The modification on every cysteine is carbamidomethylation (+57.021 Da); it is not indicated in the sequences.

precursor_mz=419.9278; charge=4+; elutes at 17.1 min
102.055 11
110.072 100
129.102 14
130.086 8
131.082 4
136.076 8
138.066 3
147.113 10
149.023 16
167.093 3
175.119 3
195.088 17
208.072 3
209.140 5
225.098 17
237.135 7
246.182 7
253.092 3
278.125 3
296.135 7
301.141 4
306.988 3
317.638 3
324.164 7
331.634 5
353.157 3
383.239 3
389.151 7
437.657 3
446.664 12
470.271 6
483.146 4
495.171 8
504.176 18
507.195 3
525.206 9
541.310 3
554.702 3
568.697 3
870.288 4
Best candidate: HGTGGDHDDDEASHVK
Assignment confidence: 99%
Lower-ranked matches: none
Mods: none | Molecular formula: C66H97N23O29 | Monoisotopic mass: 1675.6823 Da | Termini: one end was not made by the enzyme | Residues the ladder does not order: H1-G2, G5-D6
Assignments:
immonium H	110.072
b10²⁺	504.176
b2	195.088
internal SH	225.098
y1-H2O	129.102
b9²⁺	446.664
immonium E	102.055
y1	147.113
b6	525.206
y1-NH3	130.086
b10-H2O²⁺	495.171
b3	296.135
y2	246.182
internal SHV	324.164
b8²⁺	389.151
internal HV	237.135
y4	470.271
b7²⁺	331.634
internal HV-CO	209.140
internal DHDD	483.146
b9-H2O²⁺	437.657
a2	167.093
internal DH	253.092
b11²⁺	568.697
y5	541.310
b3-H2O	278.125
b4	353.157
y3	383.239
b6-H2O	507.195

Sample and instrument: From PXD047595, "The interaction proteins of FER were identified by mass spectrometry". The sample derives from Arabidopsis thaliana. Bead-bound IP proteins denatured in GdmCl, filter-aided (10 kDa) trypsin digestion, C18 StageTip desalting; nano-LC C18 90 min gradient on Q Exactive Plus, top-20 DDA HCD. The proteins were cleaved with trypsin. Fragment spectra were generated by HCD and measured on Q Exactive Plus.